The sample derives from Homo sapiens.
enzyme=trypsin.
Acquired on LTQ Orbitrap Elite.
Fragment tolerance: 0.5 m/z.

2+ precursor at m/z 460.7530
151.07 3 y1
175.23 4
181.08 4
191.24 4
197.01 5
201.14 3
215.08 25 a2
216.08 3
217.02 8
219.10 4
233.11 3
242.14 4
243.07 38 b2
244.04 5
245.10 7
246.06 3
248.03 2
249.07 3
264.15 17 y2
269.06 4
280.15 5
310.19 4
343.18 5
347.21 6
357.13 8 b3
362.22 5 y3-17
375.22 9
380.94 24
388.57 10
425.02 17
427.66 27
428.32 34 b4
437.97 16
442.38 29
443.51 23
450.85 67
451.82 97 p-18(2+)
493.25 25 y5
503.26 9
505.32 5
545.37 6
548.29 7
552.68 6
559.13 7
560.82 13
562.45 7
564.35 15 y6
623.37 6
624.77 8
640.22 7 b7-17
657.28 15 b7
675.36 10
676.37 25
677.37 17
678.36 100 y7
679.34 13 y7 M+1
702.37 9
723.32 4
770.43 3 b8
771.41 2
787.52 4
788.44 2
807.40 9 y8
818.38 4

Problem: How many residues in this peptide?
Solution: 9 residues in total.

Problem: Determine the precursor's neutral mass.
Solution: From (m/z − 1.00728) × 2 we get 919.491 Da.

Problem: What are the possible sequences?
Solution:
- LENAGGDLK[+4.0251] (99%)

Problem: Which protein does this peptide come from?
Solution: GMP synthase [glutamine-hydrolyzing] (GMPS, P49915), residues 10 to 18.

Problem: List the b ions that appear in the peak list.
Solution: b2, b3, b4, b7 and b8.

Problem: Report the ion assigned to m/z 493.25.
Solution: The signal at m/z 493.25 corresponds to y5, namely the last 5 residues (GGDLK), charge 1+.

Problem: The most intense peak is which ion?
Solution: Identity of m/z 678.36: y7 - the last 7 residues (NAGGDLK), charge 1+.